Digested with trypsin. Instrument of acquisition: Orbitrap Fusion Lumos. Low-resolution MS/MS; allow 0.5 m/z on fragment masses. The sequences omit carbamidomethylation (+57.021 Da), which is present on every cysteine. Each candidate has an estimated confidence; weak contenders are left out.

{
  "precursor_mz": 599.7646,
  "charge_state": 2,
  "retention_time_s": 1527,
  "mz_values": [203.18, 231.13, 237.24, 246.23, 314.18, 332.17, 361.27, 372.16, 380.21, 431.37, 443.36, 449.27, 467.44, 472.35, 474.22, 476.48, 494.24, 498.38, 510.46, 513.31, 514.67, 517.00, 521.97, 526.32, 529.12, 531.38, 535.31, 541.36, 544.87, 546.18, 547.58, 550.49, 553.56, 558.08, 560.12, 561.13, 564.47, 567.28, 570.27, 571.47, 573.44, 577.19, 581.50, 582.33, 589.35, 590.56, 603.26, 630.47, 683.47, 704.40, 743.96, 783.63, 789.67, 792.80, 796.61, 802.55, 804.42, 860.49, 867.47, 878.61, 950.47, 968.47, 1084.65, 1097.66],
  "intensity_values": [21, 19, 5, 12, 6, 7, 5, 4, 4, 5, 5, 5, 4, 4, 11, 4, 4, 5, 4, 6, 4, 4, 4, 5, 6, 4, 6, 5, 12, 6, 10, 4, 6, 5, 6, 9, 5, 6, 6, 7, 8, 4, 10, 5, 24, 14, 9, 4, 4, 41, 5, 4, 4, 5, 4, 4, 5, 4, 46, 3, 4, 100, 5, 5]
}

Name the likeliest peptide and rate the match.
TETYDDLDAR (99%)

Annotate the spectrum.
203.18 a2, 231.13 b2, 246.23 y2, 314.18 b3-H2O, 332.17 b3, 361.27 y3, 474.22 y4, 589.35 y5, 704.40 y6, 867.47 y7, 950.47 y8-H2O, 968.47 y8, 1097.66 y9

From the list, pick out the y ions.
y2, y3, y4, y5, y6, y7, y8 and y9.

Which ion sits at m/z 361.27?
m/z 361.27 is labelled y3, which refers to the last 3 residues (DAR), charge 1+.